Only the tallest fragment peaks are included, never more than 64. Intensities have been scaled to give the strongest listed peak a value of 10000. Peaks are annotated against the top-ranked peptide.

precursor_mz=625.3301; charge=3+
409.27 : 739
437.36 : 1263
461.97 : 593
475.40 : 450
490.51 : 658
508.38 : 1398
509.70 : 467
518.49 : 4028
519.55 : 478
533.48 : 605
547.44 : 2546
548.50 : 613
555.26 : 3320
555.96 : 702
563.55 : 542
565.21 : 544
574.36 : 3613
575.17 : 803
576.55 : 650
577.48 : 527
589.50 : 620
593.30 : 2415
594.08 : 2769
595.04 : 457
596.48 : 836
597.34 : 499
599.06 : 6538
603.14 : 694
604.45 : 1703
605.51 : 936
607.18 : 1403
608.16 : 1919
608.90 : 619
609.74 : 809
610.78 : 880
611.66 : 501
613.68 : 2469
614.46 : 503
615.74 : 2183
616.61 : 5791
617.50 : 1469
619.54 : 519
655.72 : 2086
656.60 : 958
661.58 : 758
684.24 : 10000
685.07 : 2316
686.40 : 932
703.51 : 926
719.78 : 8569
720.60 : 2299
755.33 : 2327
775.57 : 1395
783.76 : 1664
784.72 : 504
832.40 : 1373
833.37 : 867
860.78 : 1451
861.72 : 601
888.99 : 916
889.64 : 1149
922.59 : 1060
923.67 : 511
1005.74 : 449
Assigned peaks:
y5+ 563.55
y14++ 655.72
y15++ +G 684.24
y17++ +AA 755.33
y18++ +G 783.76
y19++ +P 832.40
y19+++ 555.26
y20++ +G 860.78
y20+++ 574.36
b6+ 437.36
b7+ +A 508.38
b7-H2O+ 490.51
b8-H2O+ 547.44
b9-H2O+ 604.45
y6+ or y16++ 719.78
b8-H2O+ isotope 548.50
Proposed sequence: PGGPGAAGGPGGPGAPRPPPPR, 99%
Modifications: none
Monoisotopic mass: 1872.9707 Da
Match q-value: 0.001

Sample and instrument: The sample under study is from Selaginella moellendorffii. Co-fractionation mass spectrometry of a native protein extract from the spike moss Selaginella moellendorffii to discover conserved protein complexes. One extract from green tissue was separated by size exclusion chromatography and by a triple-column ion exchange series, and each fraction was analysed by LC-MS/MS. The sample: run type: fraction series; material: green tissue; extract: native protein extract, size exclusion chromatography; fraction: SEC fraction 23. Enzyme used for proteolysis: trypsin. Spectra from Orbitrap Fusion Lumos. Fragments were measured at unit resolution, so match them within 0.5 m/z.